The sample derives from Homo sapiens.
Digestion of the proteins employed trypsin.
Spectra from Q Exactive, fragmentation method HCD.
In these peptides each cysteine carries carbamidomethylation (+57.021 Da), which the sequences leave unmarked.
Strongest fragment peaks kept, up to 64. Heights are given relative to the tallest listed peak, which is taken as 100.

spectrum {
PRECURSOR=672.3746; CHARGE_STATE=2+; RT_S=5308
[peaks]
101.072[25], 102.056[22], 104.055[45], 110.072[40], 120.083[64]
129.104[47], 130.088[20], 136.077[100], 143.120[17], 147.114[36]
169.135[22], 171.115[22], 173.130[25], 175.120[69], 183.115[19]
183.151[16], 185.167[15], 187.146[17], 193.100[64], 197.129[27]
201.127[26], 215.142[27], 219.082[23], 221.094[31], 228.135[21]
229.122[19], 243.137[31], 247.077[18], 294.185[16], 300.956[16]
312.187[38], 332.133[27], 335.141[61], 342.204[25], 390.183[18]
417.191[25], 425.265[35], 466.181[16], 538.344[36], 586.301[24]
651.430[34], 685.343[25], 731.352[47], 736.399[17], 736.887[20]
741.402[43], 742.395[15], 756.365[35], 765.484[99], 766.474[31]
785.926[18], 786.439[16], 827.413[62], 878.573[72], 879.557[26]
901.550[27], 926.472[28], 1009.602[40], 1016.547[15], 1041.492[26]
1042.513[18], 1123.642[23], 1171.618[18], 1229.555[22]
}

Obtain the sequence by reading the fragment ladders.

The precursor ion at m/z 672.3746 carries charge 2+, so its neutral mass is 1342.735 Da.

y-ion series, C-terminus onward, starting at 19.018 (water plus a proton):
y1 175.120: +156.102 = R
y2 312.187: +137.067 = H
y3 425.265: +113.078 = L/I
y4 538.344: +113.079 = L/I
y5 651.430: +113.086 = L/I
y6 765.484: +114.054 = N
y7 878.573: +113.089 = L/I
y8 1009.602: +131.029 = M
y9 1123.642: +114.040 = N
From the last y ion to the whole peptide (MH+): 220.10 = a gap that fits G + Y (order open)

From the N-terminus, the b series, with one proton (1.007) as its origin:
b2 221.094: +220.087 = a gap that fits G + Y (order open)
b3 335.141: +114.047 = N
b4 466.181: +131.040 = M

That gives [gap 220.087]NMLNLLLHR; these steps do not settle the rest. L stands for leucine or isoleucine, which have the same mass.

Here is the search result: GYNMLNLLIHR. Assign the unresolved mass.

GY weighs 220.085, for the gap of 220.087.
Whole peptide: calculated 1342.718 Da, measured 1342.735.

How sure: 99%
Annotation:
175.120 → y(1)
312.187 → y(2)
425.265 → y(3)
538.344 → y(4)
651.430 → y(5)
765.484 → y(6)
878.573 → y(7)
1009.602 → y(8)
1123.642 → y(9)
221.094 → b(2)
335.141 → b(3)
466.181 → b(4)
193.100 → a(2)
104.055 → imm(M)
110.072 → imm(H)
136.077 → imm(Y)